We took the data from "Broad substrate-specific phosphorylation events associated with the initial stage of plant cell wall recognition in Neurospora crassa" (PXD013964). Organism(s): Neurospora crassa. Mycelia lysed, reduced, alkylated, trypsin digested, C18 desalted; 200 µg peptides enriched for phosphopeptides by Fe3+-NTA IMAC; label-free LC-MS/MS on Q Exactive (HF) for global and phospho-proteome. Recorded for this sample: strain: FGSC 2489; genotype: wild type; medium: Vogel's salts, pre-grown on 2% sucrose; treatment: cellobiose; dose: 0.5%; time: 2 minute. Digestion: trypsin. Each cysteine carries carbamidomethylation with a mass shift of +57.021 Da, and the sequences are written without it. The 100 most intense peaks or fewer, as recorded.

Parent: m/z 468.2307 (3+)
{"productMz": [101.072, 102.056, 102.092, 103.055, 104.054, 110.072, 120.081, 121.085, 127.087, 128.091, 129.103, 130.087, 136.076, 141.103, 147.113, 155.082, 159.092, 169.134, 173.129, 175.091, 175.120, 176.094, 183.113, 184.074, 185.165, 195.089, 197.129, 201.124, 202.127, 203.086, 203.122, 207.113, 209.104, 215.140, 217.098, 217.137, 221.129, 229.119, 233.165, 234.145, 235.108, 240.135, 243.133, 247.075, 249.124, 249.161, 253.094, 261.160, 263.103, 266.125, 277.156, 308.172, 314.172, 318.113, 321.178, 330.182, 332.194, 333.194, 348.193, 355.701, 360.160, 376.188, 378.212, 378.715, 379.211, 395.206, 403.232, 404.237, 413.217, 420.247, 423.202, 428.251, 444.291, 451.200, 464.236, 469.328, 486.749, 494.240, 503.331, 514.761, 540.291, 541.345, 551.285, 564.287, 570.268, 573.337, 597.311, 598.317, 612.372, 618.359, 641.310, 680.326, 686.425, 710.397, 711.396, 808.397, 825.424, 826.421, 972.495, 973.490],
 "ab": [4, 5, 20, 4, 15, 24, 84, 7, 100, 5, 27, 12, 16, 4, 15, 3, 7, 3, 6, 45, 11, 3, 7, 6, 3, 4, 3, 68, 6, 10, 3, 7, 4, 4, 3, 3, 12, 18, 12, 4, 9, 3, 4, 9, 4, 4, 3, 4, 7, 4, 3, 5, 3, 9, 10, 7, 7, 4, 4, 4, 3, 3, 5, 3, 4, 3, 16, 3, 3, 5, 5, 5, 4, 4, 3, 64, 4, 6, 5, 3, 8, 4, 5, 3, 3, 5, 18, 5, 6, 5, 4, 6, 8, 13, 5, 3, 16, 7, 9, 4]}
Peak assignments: immonium F = 120.081 | a2 = 175.091 | y1-H2O = 129.103 | immonium H = 110.072 | y6 = 597.311 | y8 = 825.424 | y4 = 403.232 | y1 = 147.113 | immonium M = 104.054 | y7 = 710.397 | y1-NH3 = 130.087 | b2 = 203.086 | b3 = 318.113 | y9 = 972.495 | y5 = 540.291 | y3 = 332.194 | immonium F iso1 = 121.085 | y8 iso1 = 826.421 | y7 iso1 = 711.396 | internal DLGH = 423.202 | internal LGH = 308.172 | y6 iso1 = 598.317 | internal GHA = 266.125 | internal LGHA = 379.211 | y9 iso1 = 973.490 | y9^2+ = 486.749 | y7^2+ = 355.701 | immonium Q = 101.072 | internal DLF = 376.188 | y4 iso1 = 404.237 | y8^2+ = 413.217 | internal MDL = 360.160 | y8-NH3 = 808.397 | a2 iso1 = 176.094
Peptide candidates:
  AMDLFDLGHAGQK	very high, 99%
Formula: C61H95N17O19S | Calculated monoisotopic mass: 1401.6711 Da | Bond coverage: 10 of 12 | Protein: Homoserine O-acetyltransferase (NCU00536, Q7SDK8) | Location: 374-386 | Species: Neurospora crassa | Observed mass: 1401.670 Da | Stretches of unproven order: A1-M2, G11-Q12